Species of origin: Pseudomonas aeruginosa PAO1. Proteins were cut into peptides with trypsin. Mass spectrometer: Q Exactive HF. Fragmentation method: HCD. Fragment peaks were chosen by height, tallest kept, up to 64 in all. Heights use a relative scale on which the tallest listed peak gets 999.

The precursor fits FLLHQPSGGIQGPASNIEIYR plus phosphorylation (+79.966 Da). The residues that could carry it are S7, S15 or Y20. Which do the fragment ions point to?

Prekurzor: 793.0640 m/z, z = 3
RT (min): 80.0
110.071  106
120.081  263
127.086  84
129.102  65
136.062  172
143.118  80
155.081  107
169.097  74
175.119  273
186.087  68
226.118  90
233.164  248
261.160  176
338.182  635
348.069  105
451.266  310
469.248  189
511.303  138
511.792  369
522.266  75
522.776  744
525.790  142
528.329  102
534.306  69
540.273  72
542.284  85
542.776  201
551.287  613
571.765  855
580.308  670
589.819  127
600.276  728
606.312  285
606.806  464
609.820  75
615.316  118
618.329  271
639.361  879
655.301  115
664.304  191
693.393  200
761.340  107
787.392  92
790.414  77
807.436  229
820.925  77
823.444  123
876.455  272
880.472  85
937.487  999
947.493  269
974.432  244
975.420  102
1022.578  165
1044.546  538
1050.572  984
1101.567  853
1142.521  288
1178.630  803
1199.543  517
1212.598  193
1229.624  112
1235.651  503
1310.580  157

The modification is on S15: FLLHQPSGGIQGPAS(+79.97)NIEIYR. S15 fits y2 at 338.182, y3 at 451.266 and y4 at 580.308; the alternative, Y20, fails to. Take y9(2+) at 571.765, b9 at 937.487 and b10 at 1050.572: this evidence fits S15 and not S7.

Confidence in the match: very high
Peak assignments: 110.071 -> immonium H; 120.081 -> immonium F; 127.086 -> int(GP-28); 155.081 -> int(GP); 169.097 -> int(PA); 175.119 -> y1; 186.087 -> int(QG); 226.118 -> int(QP); 233.164 -> a2; 261.160 -> b2; 338.182 -> y2; 451.266 -> y3; 469.248 -> b9(2+); 511.303 -> b4; 522.776 -> y9-98(2+); 525.790 -> b10(2+); 540.273 -> int(PSGGIQ); 551.287 -> y10-98(2+); 571.765 -> y9(2+); 580.308 -> y4; 589.819 -> b11(2+); 600.276 -> y10(2+); 609.820 -> b12-17(2+); 615.316 -> y11-98(2+); 618.329 -> b12(2+); 639.361 -> b5; 655.301 -> y11-18(2+); 664.304 -> y11(2+); 693.393 -> y5; 787.392 -> precursor-17(3+); 790.414 -> y6-17; 807.436 -> y6; 820.925 -> y16-98(2+); 823.444 -> b7; 876.455 -> y7-98; 880.472 -> b8; 937.487 -> b9; 947.493 -> y8-98; 974.432 -> y7; 1022.578 -> a10; 1044.546 -> y9-98; 1050.572 -> b10; 1101.567 -> y10-98; 1142.521 -> y9; 1178.630 -> b11; 1199.543 -> y10; 1229.624 -> y11-98; 1235.651 -> b12; 1310.580 -> y11-17